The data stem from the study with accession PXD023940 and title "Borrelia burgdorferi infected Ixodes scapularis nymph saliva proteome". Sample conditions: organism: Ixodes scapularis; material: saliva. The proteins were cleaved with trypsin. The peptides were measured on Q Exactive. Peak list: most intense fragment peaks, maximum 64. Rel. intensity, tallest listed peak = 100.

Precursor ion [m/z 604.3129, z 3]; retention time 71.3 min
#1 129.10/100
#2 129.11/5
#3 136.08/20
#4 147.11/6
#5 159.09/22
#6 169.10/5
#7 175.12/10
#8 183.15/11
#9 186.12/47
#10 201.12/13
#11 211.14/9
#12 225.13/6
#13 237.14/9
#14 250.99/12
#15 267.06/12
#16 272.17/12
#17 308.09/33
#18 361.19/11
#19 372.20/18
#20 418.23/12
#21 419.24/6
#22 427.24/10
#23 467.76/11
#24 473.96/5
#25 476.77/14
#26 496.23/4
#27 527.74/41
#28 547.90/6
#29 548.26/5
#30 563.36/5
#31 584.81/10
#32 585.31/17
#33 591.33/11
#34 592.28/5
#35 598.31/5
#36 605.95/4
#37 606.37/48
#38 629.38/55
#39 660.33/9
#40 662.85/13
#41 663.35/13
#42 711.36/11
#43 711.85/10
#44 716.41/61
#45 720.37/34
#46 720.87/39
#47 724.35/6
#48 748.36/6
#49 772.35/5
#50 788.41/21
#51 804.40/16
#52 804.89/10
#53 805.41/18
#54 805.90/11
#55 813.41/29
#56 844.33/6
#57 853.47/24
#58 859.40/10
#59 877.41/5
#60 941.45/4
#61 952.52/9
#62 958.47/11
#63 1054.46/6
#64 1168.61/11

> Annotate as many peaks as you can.
  175.12 y1
  272.17 y2
  419.24 y3
  629.38 y5
  716.41 y6
  853.47 y7
  427.24 y7^2
  952.52 y8
  476.77 y8^2
  1168.61 y10
  584.81 y10^2
  662.85 y12^2
  720.37 y13^2
  813.41 y14^2
  585.31 y15^3
  186.12 b2
  372.20 b3
  859.40 b8
  958.47 b9
  548.26 b10^2
  418.23 y7-18^2
  467.76 y8-18^2
  711.36 y13-18^2
  711.85 y13-17^2
  804.40 y14-18^2
  804.89 y14-17^2
  169.10 b2-17
  598.31 prec-18^3
  183.15 internal PL-28
  201.12 internal VT
  211.14 internal PL
  237.14 internal VH
  129.11 imm(R)
  159.09 imm(W)
  663.35 y12^2 13C
  720.87 y13^2 13C

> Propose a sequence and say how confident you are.
GKWN[Deamidated]GVTDVHSPLFPR, highly likely